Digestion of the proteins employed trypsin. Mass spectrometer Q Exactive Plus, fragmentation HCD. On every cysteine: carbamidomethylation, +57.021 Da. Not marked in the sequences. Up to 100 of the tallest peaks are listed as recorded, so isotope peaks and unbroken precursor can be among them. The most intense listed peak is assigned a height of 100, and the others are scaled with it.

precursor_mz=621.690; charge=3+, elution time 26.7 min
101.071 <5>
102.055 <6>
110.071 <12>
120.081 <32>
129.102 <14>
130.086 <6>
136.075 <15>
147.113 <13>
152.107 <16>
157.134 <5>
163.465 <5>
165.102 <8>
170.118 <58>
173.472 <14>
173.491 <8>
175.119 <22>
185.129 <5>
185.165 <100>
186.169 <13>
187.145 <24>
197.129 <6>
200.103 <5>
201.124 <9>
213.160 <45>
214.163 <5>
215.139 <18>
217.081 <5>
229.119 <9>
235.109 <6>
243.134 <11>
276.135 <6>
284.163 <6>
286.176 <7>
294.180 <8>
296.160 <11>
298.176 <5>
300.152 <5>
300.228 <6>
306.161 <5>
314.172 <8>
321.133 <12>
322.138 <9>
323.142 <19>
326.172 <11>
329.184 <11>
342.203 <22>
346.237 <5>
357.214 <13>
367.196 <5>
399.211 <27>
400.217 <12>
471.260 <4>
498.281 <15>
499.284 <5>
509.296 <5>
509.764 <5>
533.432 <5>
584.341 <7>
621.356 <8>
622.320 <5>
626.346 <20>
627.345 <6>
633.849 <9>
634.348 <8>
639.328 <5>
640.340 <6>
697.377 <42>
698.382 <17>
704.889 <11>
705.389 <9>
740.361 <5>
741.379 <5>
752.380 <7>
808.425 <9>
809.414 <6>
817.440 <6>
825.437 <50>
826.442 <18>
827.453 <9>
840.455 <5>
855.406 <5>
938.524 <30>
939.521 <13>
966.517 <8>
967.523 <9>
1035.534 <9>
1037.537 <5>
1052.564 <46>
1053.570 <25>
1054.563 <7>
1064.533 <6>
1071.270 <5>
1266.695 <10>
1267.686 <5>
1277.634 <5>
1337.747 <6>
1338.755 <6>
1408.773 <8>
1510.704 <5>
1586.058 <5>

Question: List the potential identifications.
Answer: {"LVEIAAK(+86.04)NLQAQVSHR": 0.90}

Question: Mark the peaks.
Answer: a(2)+ (185.165), y(7)+ (825.437), y(9)+ (1052.564), b(2)+ (213.160), y(6)+ (697.377), y(8)+ (938.524), y(3)+ (399.211), y(9)+ M+1 (1053.570), y(1)+ (175.119), b(3)+ (342.203), y(5)+ (626.346), internal EI-CO (215.139), y(7)+ M+1 (826.442), y(6)+ M+1 (698.382), y(4)+ (498.281), internal AAK(+86.04) (357.214), a(2)+ M+1 (186.169), y(8)+ M+1 (939.521), imm H (110.071), y(3)+ M+1 (400.217), y(12)++ (704.889), internal K(+86.04)N (329.184), internal EIA-H2O (296.160), internal EI (243.134), y(10)+ (1266.695), internal VE-CO (201.124), y(10)++ (633.849), y(12)++ M+1 (705.389), internal VE (229.119), y(9)-NH3+ (1035.534), internal EIA (314.172), y(12)+ (1408.773), y(10)++ M+1 (634.348), internal AK(+86.04) (286.176), y(5)+ M+1 (627.345), y(11)+ M+1 (1338.755), imm E (102.055), y(11)+ (1337.747), y(14)-NH3++ (817.440), b(2)+ M+1 (214.163), imm Q (101.071), internal IA (185.129), internal QA (200.103), internal IA-CO (157.134), y(4)+ M+1 (499.284), internal AAK(+86.04)N (471.260)

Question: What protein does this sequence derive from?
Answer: Peroxisomal acyl-coenzyme A oxidase 1 (Acox1, Q9R0H0), residues 494 to 509 (not unique: other genes encoding it, 1).

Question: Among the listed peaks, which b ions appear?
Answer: b2 and b3.